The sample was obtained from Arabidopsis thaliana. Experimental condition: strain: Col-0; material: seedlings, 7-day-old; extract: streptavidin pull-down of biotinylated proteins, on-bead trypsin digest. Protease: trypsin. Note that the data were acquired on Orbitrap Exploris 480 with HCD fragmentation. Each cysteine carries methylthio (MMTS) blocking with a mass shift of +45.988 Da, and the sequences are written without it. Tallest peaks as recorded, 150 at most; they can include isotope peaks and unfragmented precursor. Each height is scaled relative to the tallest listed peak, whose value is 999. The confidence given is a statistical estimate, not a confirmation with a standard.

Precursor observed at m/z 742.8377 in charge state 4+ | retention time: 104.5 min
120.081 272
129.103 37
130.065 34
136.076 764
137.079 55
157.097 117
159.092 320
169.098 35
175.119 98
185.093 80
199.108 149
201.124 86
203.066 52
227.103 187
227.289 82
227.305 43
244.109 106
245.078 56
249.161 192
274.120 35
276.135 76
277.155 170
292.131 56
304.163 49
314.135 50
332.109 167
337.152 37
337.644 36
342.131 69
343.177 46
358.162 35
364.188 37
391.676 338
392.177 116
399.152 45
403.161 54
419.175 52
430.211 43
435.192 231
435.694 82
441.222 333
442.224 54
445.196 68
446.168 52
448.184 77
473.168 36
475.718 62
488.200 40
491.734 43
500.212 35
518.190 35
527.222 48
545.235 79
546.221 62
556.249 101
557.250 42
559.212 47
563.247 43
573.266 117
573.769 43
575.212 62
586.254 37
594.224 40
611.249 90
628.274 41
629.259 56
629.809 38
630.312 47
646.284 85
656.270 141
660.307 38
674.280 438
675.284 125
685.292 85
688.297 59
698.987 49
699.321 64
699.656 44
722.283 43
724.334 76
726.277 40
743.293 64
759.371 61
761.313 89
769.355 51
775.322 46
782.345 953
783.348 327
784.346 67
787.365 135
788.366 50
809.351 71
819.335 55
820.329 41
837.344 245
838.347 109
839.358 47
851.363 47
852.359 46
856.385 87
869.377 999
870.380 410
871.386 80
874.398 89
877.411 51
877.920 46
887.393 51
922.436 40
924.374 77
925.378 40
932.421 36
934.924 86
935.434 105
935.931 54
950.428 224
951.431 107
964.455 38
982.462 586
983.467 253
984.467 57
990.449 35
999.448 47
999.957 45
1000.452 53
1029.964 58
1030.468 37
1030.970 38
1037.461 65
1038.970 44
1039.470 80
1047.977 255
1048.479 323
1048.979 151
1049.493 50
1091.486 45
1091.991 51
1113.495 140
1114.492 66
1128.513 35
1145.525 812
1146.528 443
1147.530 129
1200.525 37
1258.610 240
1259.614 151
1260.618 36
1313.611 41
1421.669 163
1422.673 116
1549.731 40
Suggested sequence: VGWSDEISPEN[Deamidated]GFQYIYLSPEDHER
Confidence: secure, 98%
Mods: deamidation on N11 | Error: +0.6 ppm | Backbone bonds with an ion: 22 of 24 | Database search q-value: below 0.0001 | Precursor neutral mass: 2967.322 Da
Ions assigned: 120.08 (immonium F), 129.10 (a2), 136.08 (immonium Y), 137.08 (immonium Y isotope), 157.10 (b2), 159.09 (immonium W), 175.12 (y1), 185.09 (internal SP), 199.11 (internal PE-28), 201.12 (internal IS), 203.07 (internal SD), 227.10 (internal PE), 244.11 (internal GW), 245.08 (internal DE), 249.16 (internal YI-28), 274.12 (internal WS), 276.14 (internal FQ), 277.16 (internal YI), 292.13 (internal QY), 304.16 (y2), 314.14 (internal SPE), 332.11 (internal SDE), 342.13 (internal PEN[Deamidated]), 343.18 (b3), 358.16 (internal DEI), 364.19 (internal YLS), 391.68 (y6(2+)), 392.18 (y6(2+) isotope), 399.15 (internal PEN[Deamidated]G), 430.21 (b4), 435.19 (y7(2+)), 435.69 (y7(2+) isotope), 441.22 (y3), 442.22 (y3 isotope), 445.20 (internal SDEI), 446.17 (internal GWSD), 448.18 (internal N[Deamidated]GFQ), 491.73 (y8(2+)), 518.19 (internal WSDE), 527.22 (b5-18), 545.24 (b5), 546.22 (internal PEN[Deamidated]GF), 556.25 (y4), 557.25 (y4 isotope), 573.27 (y9(2+)), 573.77 (y9(2+) isotope), 629.81 (y10(2+)), 630.31 (y10(2+) isotope), 646.28 (a6), 656.27 (b6-18), 674.28 (b6), 675.28 (b6 isotope), 685.29 (y5), 698.99 (y17(3+)), 699.32 (y17(3+) isotope), 699.66 (y17(3+) 2nd isotope), 759.37 (a7), 769.36 (b7-18), 782.35 (y6), 783.35 (y6 isotope), 784.35 (y6 2nd isotope), 787.37 (b7), 788.37 (b7 isotope), 851.36 (y7-18), 852.36 (y7-18 isotope), 856.39 (b8-18), 869.38 (y7), 870.38 (y7 isotope), 871.39 (y7 2nd isotope), 874.40 (b8), 877.41 (y14(2+)), 877.92 (y14(2+) isotope), 934.92 (y15(2+)), 935.43 (y15(2+) isotope), 935.93 (y15(2+) 2nd isotope), 964.46 (y8-18), 982.46 (y8), 983.47 (y8 isotope), 984.47 (y8 2nd isotope), 990.45 (y16-18(2+)), 999.45 (y16(2+)), 999.96 (y16(2+) isotope), 1000.45 (y16(2+) 2nd isotope), 1038.97 (y17-18(2+)), 1039.47 (y17-17(2+)), 1047.98 (y17(2+)), 1048.48 (y17(2+) isotope), 1048.98 (y17(2+) 2nd isotope), 1091.49 (y18(2+)), 1091.99 (y18(2+) isotope), 1145.53 (y9), 1146.53 (y9 isotope), 1147.53 (y9 2nd isotope), 1258.61 (y10), 1259.61 (y10 isotope), 1260.62 (y10 2nd isotope), 1421.67 (y11), 1422.67 (y11 isotope), 1549.73 (y12)